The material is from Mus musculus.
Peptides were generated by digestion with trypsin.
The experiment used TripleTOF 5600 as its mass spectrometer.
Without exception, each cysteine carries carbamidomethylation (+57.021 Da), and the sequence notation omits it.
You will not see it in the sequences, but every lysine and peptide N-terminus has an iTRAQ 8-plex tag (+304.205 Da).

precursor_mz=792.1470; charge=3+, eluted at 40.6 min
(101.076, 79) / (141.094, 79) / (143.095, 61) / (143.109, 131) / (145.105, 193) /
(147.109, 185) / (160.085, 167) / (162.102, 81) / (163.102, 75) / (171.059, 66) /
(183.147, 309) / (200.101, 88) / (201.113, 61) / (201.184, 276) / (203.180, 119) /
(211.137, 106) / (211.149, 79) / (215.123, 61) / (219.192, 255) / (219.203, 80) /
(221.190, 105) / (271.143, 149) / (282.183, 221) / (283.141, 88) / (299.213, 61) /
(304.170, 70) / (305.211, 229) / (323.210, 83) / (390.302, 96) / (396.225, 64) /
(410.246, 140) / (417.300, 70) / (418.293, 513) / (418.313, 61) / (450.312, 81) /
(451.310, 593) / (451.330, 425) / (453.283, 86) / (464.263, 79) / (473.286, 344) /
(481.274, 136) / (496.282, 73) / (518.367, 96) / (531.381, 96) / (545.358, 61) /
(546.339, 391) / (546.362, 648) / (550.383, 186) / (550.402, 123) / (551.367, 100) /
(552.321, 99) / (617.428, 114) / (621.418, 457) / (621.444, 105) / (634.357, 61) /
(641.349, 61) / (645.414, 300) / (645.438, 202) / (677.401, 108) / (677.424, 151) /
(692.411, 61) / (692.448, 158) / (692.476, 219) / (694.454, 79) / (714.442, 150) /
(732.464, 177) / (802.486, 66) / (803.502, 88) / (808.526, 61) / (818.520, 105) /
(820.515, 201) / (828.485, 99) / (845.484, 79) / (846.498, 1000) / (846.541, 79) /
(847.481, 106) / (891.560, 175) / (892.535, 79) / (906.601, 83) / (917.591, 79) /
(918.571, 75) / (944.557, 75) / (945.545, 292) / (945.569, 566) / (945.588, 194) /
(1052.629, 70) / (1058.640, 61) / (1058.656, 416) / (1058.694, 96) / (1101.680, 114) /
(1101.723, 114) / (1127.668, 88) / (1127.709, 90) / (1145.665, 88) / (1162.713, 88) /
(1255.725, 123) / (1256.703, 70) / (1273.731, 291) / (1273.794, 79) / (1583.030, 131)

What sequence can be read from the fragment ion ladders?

With m/z 792.1470 and charge 3+, the precursor has a neutral mass of 2373.419 Da.

The y series goes from the C-terminus, and its starting value is water plus a proton (19.018):
y1 451.310: +432.292 = K(+304.21)
y2 550.383: +99.073 = V
y3 621.418: +71.035 = A
y4 692.448: +71.030 = A
y5 820.515: +128.067 = Q
y6 891.560: +71.045 = A
y8 1101.680: +210.120 = a gap consistent with L/I + P
From the last y ion up to MH+: 1272.75 = a gap (residues unknown)

From a start of one proton (1.007), the b ions read from the N-terminal end:
b1 418.293: +417.286 = L/I with the terminal +304.21
b2 546.362: +128.069 = Q
b3 645.414: +99.052 = V
b4 732.464: +87.050 = S
b5 846.498: +114.034 = N
b6 945.569: +99.071 = V
b7 1058.656: +113.087 = L/I
b9 1273.731: +215.075 = a gap consistent with N + T, or Q + S

These steps get as far as LQVSNVL<gap 215.075><gap 210.120>AQAAVK, leaving the gaps open. L stands for leucine or isoleucine, which have the same mass.

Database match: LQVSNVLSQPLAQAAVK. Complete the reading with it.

215.075: SQ, 215.091 by calculation
210.120: PL, 210.137 by calculation
Whole peptide: calculated 2373.421 Da, measured 2373.419.

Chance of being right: 0.99
Labelled peaks: {"200.101": "int. AQ", "305.211": "tag ion", "390.302": "a1", "418.293": "b1", "451.310": "y1", "481.274": "int. PLAQA", "518.367": "a2", "546.362": "b2", "550.383": "y2", "617.428": "a3", "621.418": "y3", "645.414": "b3", "692.448": "y4", "714.442": "b4-H2O", "732.464": "b4", "803.502": "y5-NH3", "820.515": "y5", "828.485": "b5-H2O", "846.498": "b5", "891.560": "y6", "945.569": "b6", "1058.656": "b7", "1101.680": "y8", "1127.668": "b8-H2O", "1145.665": "b8", "1255.725": "b9-H2O", "1256.703": "b9-NH3", "1273.731": "b9"}